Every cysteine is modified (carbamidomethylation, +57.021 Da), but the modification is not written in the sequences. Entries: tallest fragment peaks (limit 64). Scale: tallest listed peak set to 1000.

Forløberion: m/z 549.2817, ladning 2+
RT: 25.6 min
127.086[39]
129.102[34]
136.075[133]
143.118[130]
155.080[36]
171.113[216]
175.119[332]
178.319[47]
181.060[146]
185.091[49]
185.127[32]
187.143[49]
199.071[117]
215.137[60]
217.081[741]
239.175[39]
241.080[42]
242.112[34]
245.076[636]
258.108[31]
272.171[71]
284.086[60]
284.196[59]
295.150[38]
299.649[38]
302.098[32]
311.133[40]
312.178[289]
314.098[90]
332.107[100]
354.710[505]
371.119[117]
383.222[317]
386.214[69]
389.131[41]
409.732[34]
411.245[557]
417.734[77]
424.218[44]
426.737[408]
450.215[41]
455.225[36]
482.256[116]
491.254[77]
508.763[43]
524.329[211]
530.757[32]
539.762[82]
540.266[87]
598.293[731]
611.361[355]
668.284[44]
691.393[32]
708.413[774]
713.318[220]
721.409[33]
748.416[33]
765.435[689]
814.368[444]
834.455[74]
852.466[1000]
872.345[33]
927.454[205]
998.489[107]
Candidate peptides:
1. VALTDPDNPR, 99%
Formula: C46H76N14O17 | Precursor mass error: -2.2 ppm | Backbone bonds with an ion: 8 of 9 | Precursor neutral mass: 1096.549 Da | Order not fixed by the main ion series: P6-D7
Fragment assignments:
127.086[39] ?
129.102[34] ?
136.075[133] ?
143.118[130] a2+
155.080[36] ?
171.113[216] b2+
175.119[332] y1+
178.319[47] ?
181.060[146] ?
185.091[49] ?
185.127[32] ?
187.143[49] ?
199.071[117] ?
215.137[60] ?
217.081[741] ?
239.175[39] ?
241.080[42] ?
242.112[34] ?
245.076[636] ?
258.108[31] ?
272.171[71] y2+
284.086[60] ?
284.196[59] b3+
295.150[38] ?
299.649[38] y5++
302.098[32] ?
311.133[40] ?
312.178[289] ?
314.098[90] ?
332.107[100] ?
354.710[505] ?
371.119[117] ?
383.222[317] ?
386.214[69] y3+
389.131[41] ?
409.732[34] ?
411.245[557] ?
417.734[77] ?
424.218[44] ?
426.737[408] ?
450.215[41] ?
455.225[36] y8-H2O++
482.256[116] b5-H2O+
491.254[77] ?
508.763[43] ?
524.329[211] ?
530.757[32] ?
539.762[82] ?
540.266[87] ?
598.293[731] y5+
611.361[355] ?
668.284[44] ?
691.393[32] ?
708.413[774] ?
713.318[220] y6+
721.409[33] ?
748.416[33] ?
765.435[689] ?
814.368[444] y7+
834.455[74] ?
852.466[1000] ?
872.345[33] ?
927.454[205] y8+
998.489[107] y9+

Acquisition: Digest: trypsin. The instrument in this experiment was LTQ Orbitrap Elite; ions were fragmented by HCD.